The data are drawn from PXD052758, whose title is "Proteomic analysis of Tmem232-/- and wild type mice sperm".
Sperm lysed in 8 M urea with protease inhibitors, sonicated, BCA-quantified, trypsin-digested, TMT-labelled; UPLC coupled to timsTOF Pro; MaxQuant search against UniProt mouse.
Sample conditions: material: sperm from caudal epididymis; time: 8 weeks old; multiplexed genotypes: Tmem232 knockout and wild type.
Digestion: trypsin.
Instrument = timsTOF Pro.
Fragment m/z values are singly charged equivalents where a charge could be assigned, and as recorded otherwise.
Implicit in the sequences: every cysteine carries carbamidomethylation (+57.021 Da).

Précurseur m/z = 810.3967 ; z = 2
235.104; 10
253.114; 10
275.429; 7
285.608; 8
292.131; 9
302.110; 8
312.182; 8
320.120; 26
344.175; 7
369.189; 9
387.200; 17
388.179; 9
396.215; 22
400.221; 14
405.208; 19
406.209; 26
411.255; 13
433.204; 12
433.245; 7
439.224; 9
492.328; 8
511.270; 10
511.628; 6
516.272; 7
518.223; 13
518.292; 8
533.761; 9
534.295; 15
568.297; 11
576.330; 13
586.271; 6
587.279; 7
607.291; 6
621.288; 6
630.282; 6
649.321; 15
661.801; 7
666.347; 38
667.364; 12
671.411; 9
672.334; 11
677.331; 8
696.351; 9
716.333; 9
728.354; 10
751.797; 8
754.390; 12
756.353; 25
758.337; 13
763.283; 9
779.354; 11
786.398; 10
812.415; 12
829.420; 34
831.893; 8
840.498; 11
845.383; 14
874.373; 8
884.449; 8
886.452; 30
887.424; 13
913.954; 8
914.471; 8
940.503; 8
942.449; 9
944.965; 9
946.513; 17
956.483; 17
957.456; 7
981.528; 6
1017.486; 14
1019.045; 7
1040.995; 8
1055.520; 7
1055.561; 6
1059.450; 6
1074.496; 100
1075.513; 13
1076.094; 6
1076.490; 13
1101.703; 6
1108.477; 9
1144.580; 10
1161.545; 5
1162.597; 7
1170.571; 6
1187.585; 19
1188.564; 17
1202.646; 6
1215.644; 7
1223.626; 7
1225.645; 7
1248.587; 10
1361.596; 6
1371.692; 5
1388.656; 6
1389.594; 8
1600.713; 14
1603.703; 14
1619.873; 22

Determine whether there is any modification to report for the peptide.
Nope.

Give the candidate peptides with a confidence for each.
1. FDGILGMGYPHISVN 0.99

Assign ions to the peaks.
y(6) 666.347, y(7) +Y 829.420, y(8) +G 886.452, y(9) +M 1017.486, y(10) +G 1074.496, y(11) +L 1187.585, b(3) +FDG 320.120, b(4) +I 433.204, b(11) 1188.564, b(13) +IS 1388.656, y(6)-17 649.321, y(7)-18(2+) 406.209, y(11)-17 1170.571, y(14)-17(2+) 728.354, b(3)-18 302.110, b(7)-18 716.333, a(2) 235.104, a(3) 292.131, a(4) 405.208